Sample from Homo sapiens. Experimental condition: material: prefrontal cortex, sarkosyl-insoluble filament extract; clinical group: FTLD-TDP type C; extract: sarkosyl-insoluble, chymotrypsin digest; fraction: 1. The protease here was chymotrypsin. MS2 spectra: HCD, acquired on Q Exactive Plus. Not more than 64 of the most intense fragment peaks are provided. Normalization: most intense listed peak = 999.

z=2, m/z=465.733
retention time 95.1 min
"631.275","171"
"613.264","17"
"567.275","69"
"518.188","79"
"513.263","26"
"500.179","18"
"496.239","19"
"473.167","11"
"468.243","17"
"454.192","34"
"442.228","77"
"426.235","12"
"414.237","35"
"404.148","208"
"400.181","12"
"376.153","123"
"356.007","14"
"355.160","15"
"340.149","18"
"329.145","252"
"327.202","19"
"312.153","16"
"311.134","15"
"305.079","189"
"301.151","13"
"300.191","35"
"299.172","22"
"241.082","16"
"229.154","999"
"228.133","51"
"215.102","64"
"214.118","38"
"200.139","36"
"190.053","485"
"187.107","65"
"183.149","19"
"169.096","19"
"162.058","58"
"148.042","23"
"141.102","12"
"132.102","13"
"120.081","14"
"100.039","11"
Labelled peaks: 132.102 (y(1)); 229.154 (y(2)); 300.191 (y(3)); 190.053 (b(1)); 305.079 (b(2)); 404.148 (b(3)); 518.188 (b(4)); 631.275 (b(5)); 241.082 (b(2)-CH4SO); 340.149 (b(3)-CH4SO); 454.192 (b(4)-CH4SO); 500.179 (b(4)-H2O); 567.275 (b(5)-CH4SO); 613.264 (b(5)-H2O); 162.058 (a(1)); 376.153 (a(3)); 141.102 (internal AP-CO); 169.096 (internal AP); 187.107 (internal DV-CO); 200.139 (internal NI-CO); 214.118 (internal VN); 215.102 (internal DV); 228.133 (internal NI); 299.172 (internal NIA); 327.202 (internal VNI); 329.145 (internal DVN); 442.228 (internal DVNI)
Candidates:
* [Acetyl]-M[Oxidation]DVNIAPL | 0.99
Chemical formula: C40H67N9O14S; Backbone bonds with an ion: 7 of 7; Source protein: PRA1 family protein 3 (ARL6IP5, O75915); Protein positions: 1-8; Protein's organism: Homo sapiens; Order not fixed by the main ion series: none